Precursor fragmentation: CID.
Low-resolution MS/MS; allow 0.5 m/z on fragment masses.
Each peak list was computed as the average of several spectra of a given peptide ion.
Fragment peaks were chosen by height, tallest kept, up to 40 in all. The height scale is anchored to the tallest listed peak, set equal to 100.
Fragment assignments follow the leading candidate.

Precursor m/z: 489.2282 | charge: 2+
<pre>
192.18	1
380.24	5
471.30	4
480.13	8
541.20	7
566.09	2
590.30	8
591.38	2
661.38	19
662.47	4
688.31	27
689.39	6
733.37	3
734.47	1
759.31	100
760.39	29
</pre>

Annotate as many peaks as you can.
mz,ion
380.24,y7^2
480.13,precursor-H2O^2
541.20,y5
590.30,y6-H3PO4
591.38,y6-H3PO4 isotope
661.38,y7-H3PO4 or b6
688.31,y6
689.39,y6 isotope
733.37,b8-H3PO4
734.47,b8-H3PO4 isotope
759.31,y7
760.39,y7 isotope

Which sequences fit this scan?
AFAFS[Phospho]GGIK
Match confidence: almost certain

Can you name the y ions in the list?
y5, y6 and y7.

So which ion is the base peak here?
m/z 759.31 = y7; the last 7 residues (AFSGGIK), charge 1+.